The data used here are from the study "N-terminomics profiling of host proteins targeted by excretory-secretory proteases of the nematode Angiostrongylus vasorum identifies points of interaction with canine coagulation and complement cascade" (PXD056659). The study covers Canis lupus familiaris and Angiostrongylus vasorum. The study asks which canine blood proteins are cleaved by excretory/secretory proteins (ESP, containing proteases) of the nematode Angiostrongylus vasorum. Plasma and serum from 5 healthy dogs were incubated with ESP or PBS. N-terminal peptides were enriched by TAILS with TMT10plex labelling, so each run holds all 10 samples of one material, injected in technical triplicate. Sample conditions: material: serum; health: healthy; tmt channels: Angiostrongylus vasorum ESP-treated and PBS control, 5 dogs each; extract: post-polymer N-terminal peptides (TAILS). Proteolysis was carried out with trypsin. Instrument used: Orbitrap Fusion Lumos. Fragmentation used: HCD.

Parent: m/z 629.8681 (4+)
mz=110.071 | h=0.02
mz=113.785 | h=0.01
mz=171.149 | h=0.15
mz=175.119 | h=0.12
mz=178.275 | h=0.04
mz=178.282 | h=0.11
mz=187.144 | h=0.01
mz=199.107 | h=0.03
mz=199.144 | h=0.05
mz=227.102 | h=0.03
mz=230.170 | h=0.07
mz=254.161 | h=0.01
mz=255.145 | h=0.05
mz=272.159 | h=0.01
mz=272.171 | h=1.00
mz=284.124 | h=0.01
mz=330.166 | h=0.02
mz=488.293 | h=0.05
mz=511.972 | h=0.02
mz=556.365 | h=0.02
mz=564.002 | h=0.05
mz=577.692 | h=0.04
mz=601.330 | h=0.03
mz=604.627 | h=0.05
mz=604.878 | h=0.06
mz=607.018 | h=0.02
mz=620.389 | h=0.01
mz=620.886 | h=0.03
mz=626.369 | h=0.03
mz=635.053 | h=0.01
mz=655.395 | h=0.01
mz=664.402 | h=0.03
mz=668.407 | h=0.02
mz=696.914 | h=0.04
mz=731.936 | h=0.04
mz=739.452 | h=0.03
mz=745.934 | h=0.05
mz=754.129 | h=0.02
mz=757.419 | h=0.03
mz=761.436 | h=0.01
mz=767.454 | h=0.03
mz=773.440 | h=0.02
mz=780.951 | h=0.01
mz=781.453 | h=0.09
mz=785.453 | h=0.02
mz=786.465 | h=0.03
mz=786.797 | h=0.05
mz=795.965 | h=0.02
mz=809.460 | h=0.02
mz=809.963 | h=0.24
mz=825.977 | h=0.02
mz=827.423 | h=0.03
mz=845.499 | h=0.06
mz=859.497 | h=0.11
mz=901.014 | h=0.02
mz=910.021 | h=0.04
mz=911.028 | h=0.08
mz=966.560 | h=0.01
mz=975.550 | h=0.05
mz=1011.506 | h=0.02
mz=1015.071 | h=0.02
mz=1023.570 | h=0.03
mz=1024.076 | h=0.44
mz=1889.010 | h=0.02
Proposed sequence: VVPEGIK(tmt)K(tmt)ESYAGVTLDPR
Confidence in the match: 75%
Peaks accounted for: {"a2+": 171.149, "y1+": 175.119, "b2+": 199.144, "whole tag": 230.170, "y2-H2O+": 254.161, "y2-NH3+": 255.145, "y2+": 272.171, "internal-PEG": 284.124, "internal-TLD": 330.166, "y5+": 601.330, "y7+": 757.419, "y17+++": 773.440, "b18+++": 781.453}